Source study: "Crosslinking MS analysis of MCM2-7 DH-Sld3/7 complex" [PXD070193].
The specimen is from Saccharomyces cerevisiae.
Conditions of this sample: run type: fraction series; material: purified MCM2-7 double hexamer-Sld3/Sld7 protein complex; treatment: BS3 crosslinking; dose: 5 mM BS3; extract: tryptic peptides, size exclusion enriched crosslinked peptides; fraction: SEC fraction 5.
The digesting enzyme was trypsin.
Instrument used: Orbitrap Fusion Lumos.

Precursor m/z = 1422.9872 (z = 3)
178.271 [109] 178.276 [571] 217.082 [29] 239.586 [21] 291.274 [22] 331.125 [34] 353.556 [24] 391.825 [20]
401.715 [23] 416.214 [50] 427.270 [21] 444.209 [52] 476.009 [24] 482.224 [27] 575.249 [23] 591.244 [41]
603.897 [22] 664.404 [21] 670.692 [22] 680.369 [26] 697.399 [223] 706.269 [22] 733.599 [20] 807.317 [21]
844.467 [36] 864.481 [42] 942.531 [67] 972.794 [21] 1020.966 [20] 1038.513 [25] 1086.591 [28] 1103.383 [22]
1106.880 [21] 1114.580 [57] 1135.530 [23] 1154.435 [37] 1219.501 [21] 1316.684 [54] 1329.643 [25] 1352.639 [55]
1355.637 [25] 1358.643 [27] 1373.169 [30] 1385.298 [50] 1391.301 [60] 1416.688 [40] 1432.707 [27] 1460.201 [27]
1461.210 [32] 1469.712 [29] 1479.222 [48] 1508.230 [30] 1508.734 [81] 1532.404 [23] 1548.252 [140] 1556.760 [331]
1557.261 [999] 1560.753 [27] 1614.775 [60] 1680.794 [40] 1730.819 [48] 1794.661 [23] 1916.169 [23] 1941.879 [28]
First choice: SENLM[Oxidation]DTTMDPPSSMN[Deamidated]DALREVVEDETELFPPNLTRR (speculative, 35%) or SENLM[Oxidation]DTTMDPPSSMNDALREVVEDETELFPPN[Deamidated]LTRR (speculative, 30%) or something unlisted (speculative, 35%)
Too few site-determining ions to place the modification firmly.
Identified fragments, taking the likeliest candidate: 1557.261 -> y27++, 1548.252 -> y27-H2O++, 1508.734 -> y26++, 1614.775 -> y28++, 444.209 -> b4+, 416.214 -> a4+, 1730.819 -> y30++, 591.244 -> b5+, 1416.688 -> y24++, 1154.435 -> b10+, 331.125 -> b3+, 1373.169 -> y23++, 217.082 -> b2+, 1460.201 -> y25++, 706.269 -> b6+, 807.317 -> b7+